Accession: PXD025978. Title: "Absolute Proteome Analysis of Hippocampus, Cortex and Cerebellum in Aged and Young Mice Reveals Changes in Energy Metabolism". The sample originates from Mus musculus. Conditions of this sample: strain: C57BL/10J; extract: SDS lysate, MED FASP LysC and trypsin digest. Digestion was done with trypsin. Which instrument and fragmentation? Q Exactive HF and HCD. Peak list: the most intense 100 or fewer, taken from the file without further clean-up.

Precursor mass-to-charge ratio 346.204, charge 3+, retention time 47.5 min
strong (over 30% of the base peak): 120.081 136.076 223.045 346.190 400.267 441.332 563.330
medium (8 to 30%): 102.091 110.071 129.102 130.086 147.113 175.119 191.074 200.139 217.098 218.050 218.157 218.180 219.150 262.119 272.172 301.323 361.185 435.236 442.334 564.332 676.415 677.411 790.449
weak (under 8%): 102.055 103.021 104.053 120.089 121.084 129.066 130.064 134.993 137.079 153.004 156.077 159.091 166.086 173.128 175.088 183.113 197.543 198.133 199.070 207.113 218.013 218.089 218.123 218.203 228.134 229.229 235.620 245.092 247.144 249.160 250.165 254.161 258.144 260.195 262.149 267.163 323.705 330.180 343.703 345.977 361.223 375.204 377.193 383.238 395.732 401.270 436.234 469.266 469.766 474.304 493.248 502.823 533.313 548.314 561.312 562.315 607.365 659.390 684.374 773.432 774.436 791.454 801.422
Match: VFNLYPRK
Certainty: 99%
Formula: C50H77N13O11
Share of listed intensity explained: 48%
Bonds covered: 6 of 7
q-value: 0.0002
From protein: Dihydropyrimidinase-related protein 2 (Dpysl2, O08553)
Location: 391-398
Protein's organism: Mus musculus
Precursor neutral mass: 1035.590 Da
Order not shown by the fragments: P6-R7
Marked peaks:
y1 +K	147.113
y3 +PR	400.267
y4 +Y	563.330
y5 +L	676.415
y6++ +N	395.732
y7++ +F	469.266
b2 +VF	247.144
b3 +N	361.185
y1-H2O	129.102
y1-NH3	130.086
y3-NH3	383.238
y5-NH3	659.390
y6-NH3	773.432
a2	219.150
internal NL-CO	200.139
internal NL	228.134
internal PR	254.161
internal FN	262.119
internal FNL	375.204
F immonium	120.081
Y immonium	136.076
F immonium iso1	121.084
Y immonium iso1	137.079
y3 iso1	401.270
y7++ iso1	469.766
y4 iso1	564.332
y6-NH3 iso1	774.436